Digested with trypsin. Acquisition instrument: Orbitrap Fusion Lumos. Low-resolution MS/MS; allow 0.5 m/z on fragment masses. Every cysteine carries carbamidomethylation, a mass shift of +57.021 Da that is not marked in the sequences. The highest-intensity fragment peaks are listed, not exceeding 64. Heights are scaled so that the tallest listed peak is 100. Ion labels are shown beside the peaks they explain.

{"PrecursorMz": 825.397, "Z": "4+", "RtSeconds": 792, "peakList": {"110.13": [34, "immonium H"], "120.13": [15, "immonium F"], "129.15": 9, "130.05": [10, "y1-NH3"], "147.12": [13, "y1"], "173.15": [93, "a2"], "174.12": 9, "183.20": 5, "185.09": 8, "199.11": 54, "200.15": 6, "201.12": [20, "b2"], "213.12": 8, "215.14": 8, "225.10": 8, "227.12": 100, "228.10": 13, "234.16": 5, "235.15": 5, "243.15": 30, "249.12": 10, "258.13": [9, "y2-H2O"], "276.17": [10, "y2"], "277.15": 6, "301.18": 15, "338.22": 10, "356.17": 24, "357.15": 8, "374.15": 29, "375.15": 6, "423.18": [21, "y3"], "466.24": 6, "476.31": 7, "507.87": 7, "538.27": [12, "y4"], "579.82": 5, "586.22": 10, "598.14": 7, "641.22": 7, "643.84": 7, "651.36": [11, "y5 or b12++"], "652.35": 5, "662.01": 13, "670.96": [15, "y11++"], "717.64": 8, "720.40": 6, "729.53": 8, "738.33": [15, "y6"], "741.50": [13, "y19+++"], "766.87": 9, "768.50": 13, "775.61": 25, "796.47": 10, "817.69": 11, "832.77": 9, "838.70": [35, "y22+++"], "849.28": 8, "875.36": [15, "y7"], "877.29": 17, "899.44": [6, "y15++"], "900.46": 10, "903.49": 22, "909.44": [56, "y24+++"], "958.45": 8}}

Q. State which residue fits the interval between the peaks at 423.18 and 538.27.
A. Subtraction gives 115.09, which matches the residue mass of aspartate (D) (115.03).

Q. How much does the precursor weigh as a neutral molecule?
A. M = (m/z − 1.00728) × 4 = 3297.559 Da.

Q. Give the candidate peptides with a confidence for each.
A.
- SLPEFPDSGFHSSLTEQVHSLQHSLDFEK (0.99)

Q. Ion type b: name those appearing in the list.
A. b2.

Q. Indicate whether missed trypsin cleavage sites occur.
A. None.

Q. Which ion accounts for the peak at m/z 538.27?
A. The annotation at m/z 538.27 is y4, which stands for the last 4 residues (DFEK), charge 1+.

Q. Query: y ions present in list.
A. y1, y2, y3, y4, y6, y7, y11, y15, y19, y22 and y24.